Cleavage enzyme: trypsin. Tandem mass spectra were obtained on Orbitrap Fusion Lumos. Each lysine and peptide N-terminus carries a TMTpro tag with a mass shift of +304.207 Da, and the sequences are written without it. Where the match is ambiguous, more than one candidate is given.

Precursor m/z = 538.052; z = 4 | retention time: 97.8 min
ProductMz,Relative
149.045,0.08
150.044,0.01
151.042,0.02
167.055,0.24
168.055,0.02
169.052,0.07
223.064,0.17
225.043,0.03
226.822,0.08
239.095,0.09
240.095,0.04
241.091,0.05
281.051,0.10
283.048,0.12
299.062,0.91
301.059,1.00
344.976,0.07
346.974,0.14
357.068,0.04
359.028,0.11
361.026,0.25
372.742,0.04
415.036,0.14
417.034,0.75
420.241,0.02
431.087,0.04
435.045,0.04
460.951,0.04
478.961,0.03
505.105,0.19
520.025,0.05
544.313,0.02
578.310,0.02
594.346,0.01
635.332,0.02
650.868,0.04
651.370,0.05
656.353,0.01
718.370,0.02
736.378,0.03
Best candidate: DASGTINVDIDHKR (confidence 90%)
Modified residues: only the fixed ones
Elemental formula: C79[13C]14H155N23[15N]4O30
Monoisotopic mass: 2148.1784 Da
Neutral mass: 2148.179 Da
Order taken from the database: A2-S3, N7-V8, D9-D11, H12-R14
Ions assigned: 372.74 = y3^2+, 544.31 = y6^2+, 650.87 = y8^2+, 420.24 = b1, 578.31 = b3, 635.33 = b4, 736.38 = b5, 718.37 = b5-H2O, 651.37 = y8^2+ isotope